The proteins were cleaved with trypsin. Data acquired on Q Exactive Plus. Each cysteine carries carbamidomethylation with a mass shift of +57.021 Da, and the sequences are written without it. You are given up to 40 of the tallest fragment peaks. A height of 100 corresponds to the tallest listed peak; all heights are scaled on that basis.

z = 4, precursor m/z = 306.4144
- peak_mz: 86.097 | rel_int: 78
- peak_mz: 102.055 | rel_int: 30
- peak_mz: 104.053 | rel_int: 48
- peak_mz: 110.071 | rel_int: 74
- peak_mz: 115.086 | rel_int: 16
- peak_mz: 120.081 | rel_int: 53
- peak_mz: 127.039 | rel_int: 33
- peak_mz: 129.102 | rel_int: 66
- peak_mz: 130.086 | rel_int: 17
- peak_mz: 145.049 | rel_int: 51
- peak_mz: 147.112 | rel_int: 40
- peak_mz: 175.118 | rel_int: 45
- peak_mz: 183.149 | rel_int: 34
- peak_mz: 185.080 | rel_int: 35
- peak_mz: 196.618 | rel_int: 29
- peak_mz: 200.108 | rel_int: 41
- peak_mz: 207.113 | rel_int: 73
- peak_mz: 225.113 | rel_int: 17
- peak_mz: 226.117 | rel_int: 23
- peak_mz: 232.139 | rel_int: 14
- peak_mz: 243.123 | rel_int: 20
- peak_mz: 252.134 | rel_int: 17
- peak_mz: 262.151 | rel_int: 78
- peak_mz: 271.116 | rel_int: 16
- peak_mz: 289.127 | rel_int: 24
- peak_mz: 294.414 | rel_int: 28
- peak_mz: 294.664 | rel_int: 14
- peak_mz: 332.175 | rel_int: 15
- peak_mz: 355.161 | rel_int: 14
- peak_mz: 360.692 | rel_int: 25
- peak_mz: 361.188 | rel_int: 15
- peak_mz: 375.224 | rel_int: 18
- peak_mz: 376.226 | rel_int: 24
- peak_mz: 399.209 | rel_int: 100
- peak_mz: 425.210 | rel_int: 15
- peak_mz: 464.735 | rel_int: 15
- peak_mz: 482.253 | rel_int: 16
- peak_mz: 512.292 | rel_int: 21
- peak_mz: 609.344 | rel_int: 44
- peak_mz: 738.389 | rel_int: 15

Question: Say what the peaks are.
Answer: y1 +R = 175.118, y2 +S = 262.151, y3 +H = 399.209, y3++ = 200.108, y4 +I = 512.292, y5 +P = 609.344, y6 +E = 738.389, y8++ +PQ = 482.253, y6-H2O++ = 360.692, y6-NH3++ = 361.188, y7-NH3++ = 425.210, int(PQ) = 226.117, int(PQE) = 355.161, immonium L/I = 86.097, immonium E = 102.055, immonium M = 104.053, immonium H = 110.071

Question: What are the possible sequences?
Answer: MKPQEPIHSR, 99%